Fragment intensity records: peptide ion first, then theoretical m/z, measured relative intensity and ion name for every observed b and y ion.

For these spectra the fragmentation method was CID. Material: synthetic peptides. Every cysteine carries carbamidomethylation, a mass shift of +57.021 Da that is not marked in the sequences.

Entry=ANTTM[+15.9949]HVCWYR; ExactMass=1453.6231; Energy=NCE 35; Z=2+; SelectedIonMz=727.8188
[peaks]
287.14 -- 29 [b3] | 336.64 -- 5 [b6 2+] | 338.18 -- 112 [y2] | 386.18 -- 31 [b7 2+] | 388.18 -- 32 [b4]
392.18 -- 75 [y5 2+] | 460.71 -- 26 [y6 2+] | 466.19 -- 42 [b8 2+] | 524.26 -- 170 [y3] | 534.23 -- 87 [y7 2+]
535.22 -- 47 [b5] | 559.23 -- 41 [b9 2+] | 584.75 -- 148 [y8 2+] | 635.28 -- 287 [y9 2+] | 640.76 -- 86 [b10 2+]
672.28 -- 136 [b6] | 684.29 -- 999 [y4] | 692.30 -- 264 [y10 2+] | 771.35 -- 344 [b7] | 783.36 -- 321 [y5]
920.42 -- 519 [y6] | 931.38 -- 85 [b8] | 1067.45 -- 198 [y7] | 1117.46 -- 76 [b9] | 1168.50 -- 113 [y8]
1269.55 -- 36 [y9] | 1280.52 -- 113 [b10] | 1383.59 -- 7 [y10]
$$$$

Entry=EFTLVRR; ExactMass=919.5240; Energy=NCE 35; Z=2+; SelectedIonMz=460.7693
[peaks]
175.12 -- 195 [y1] | 272.19 -- 27 [y4 2+] | 277.12 -- 32 [b2] | 322.71 -- 100 [y5 2+] | 331.22 -- 40 [y2]
378.17 -- 36 [b3] | 396.25 -- 999 [y6 2+] | 430.29 -- 116 [y3] | 491.25 -- 8 [b4] | 543.37 -- 46 [y4]
590.32 -- 7 [b5] | 644.42 -- 81 [y5] | 746.42 -- 258 [b6] | 791.49 -- 4 [y6]
$$$$

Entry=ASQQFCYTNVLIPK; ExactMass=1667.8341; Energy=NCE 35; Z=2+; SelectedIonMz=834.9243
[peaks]
244.17 -- 213 [y2] | 287.14 -- 4 [b3] | 357.25 -- 169 [y3] | 415.19 -- 26 [b4] | 470.33 -- 62 [y4]
474.28 -- 2 [y8 2+] | 554.30 -- 1 [y9 2+] | 562.26 -- 59 [b5] | 569.40 -- 26 [y5] | 627.83 -- 3 [y10 2+]
683.45 -- 70 [y6] | 691.86 -- 16 [y11 2+] | 722.29 -- 35 [b6] | 755.89 -- 66 [y12 2+] | 784.49 -- 85 [y7]
799.41 -- 7 [y13 2+] | 885.36 -- 31 [b7] | 947.56 -- 97 [y8] | 986.40 -- 28 [b8] | 1100.45 -- 17 [b9]
1107.59 -- 215 [y9] | 1199.52 -- 101 [b10] | 1254.66 -- 128 [y10] | 1312.60 -- 236 [b11] | 1382.71 -- 38 [y11]
1425.68 -- 999 [b12] | 1510.77 -- 1 [y12] | 1522.74 -- 2 [b13] | 1597.80 -- 1 [y13]
$$$$